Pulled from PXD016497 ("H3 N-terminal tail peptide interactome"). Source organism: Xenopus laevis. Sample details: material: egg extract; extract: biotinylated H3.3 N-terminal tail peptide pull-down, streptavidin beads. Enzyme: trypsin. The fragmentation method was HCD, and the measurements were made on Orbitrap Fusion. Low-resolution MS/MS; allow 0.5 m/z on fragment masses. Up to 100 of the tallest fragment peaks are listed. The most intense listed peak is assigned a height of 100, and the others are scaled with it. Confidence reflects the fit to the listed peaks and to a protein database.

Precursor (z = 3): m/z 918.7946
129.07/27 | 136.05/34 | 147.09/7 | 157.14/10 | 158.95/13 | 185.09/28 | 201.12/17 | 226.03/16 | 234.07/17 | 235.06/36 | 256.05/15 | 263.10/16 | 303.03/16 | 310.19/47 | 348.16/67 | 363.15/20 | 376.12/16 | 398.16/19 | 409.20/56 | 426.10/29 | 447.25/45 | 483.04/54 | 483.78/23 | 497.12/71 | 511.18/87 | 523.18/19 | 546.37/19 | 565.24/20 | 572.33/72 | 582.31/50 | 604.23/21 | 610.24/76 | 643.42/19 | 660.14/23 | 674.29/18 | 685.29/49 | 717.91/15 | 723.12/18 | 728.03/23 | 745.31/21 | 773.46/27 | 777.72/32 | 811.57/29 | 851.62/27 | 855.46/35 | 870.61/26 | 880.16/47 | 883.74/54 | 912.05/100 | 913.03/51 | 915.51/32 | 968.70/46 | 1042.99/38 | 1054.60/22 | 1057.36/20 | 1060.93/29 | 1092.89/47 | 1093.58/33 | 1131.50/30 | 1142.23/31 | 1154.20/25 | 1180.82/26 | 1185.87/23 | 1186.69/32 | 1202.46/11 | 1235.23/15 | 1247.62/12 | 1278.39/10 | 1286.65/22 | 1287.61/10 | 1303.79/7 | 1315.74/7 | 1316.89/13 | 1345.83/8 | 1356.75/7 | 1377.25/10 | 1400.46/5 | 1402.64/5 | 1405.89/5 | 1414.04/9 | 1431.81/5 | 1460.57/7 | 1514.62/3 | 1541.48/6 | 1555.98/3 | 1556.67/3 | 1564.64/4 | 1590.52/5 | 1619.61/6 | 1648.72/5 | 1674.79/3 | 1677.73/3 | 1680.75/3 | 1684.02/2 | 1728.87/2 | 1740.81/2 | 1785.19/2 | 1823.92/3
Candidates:
* LAAESVTFIGPDTHAIHAM[+15.9949]GDKIESK | 99%
Mods: oxidation on M19; Calculated monoisotopic mass: 2753.3694 Da; Explained intensity: 23%; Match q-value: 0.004; Protein: Propionyl-CoA carboxylase alpha chain, mitochondrial (pcca.L, A0A1L8HH71); Protein positions: 152-177; Species: Xenopus laevis; Neutral mass: 2753.362 Da; Residues the ladder does not order: L1-A2, T7-F8, P11-D12, T13-H14, A15-I16, H17-D21, K22-I23
Assignments: y1 147.09 | y2 234.07 | y3 363.15 | y5 604.23 | y5^2 303.03 | y10 1131.50 | y12 1315.74 | y14^2 777.72 | y16^2 883.74 | y17^2 912.05 | y18^2 968.70 | y20^2 1092.89 | y21^2 1142.23 | y22^2 1185.87 | b2 185.09 | b3 256.05 | y1-H2O 129.07 | a2 157.14 | b21^3 or y13-H2O^2 717.91